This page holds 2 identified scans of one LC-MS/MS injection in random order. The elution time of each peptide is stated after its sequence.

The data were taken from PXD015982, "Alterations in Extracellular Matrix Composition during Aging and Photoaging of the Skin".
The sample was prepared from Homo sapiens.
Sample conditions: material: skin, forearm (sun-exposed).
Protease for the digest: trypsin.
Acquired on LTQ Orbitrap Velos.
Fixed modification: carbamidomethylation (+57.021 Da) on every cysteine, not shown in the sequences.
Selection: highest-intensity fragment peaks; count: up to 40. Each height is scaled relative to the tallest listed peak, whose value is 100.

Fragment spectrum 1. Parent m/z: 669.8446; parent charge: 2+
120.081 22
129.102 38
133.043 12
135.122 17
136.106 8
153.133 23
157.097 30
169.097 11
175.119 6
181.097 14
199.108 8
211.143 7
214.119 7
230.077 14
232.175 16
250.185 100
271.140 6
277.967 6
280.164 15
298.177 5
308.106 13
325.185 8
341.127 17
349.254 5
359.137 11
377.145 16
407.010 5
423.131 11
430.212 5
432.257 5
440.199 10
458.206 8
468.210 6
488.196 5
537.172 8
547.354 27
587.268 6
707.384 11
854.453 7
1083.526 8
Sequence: VGVNDFCPTVPK(+6)
Probability correct: 99%
Peaks accounted for:
  120.081 F immonium
  129.102 a2
  133.043 C(cam) immonium
  135.122 y1-H2O
  136.106 y1-NH3
  153.133 y1
  157.097 b2
  181.097 internal-PT-H2O
  199.108 internal-PT
  214.119 internal-VN
  230.077 internal-ND
  232.175 y2-H2O
  250.185 y2
  271.140 internal-GVN
  280.164 internal-PTV-H2O
  298.177 internal-PTV
  308.106 internal-FC
  341.127 internal-CPT-H2O
  349.254 y3
  359.137 internal-CPT
  377.145 internal-NDF
  423.131 internal-DFC
  458.206 internal-CPTV
  468.210 b5-NH3
  537.172 internal-NDFC
  547.354 y5
  707.384 y6
  854.453 y7
  1083.526 y9
tR = 44.4 min

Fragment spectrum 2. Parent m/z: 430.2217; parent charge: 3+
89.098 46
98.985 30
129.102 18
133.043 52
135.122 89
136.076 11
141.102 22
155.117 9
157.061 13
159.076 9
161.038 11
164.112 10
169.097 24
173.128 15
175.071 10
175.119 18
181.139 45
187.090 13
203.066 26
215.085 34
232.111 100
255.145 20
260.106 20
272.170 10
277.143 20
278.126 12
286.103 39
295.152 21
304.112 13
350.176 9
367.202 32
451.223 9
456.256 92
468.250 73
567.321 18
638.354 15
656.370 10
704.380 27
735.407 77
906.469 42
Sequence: CVCK(+6)PAVTGER(+6)
Probability correct: 99%
Peaks accounted for:
  133.043 a1
  164.112 y1-NH3
  181.139 y1
  232.111 a2
  260.106 b2
  350.176 y3-NH3
  367.202 y3
  451.223 y4-NH3
  468.250 y4
  567.321 y5
  638.354 y6
  735.407 y7
tR = 18.0 min